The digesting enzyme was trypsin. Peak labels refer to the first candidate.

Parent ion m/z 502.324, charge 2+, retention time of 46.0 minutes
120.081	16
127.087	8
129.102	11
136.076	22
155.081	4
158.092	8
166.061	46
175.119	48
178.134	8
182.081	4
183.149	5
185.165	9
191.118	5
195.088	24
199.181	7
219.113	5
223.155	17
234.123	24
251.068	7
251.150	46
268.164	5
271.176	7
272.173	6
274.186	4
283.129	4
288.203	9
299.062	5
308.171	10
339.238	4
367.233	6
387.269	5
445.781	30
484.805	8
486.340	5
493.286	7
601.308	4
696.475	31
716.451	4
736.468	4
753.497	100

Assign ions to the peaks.
internal GP-CO at 127.087, internal GP at 155.081, y1-NH3 at 158.092, y1 at 175.119, internal HG at 195.088, a2 at 223.155, b2 at 251.150, internal GPI at 268.164, y2-NH3 at 271.176, y2 at 288.203, b3 at 308.171, internal GPIV at 367.233, y3 at 387.269, y8^2 at 445.781, y4 at 486.340, y6 at 696.475, y7-NH3 at 736.468, y7 at 753.497

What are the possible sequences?
IHGPIVVLR
Est. probability: 99%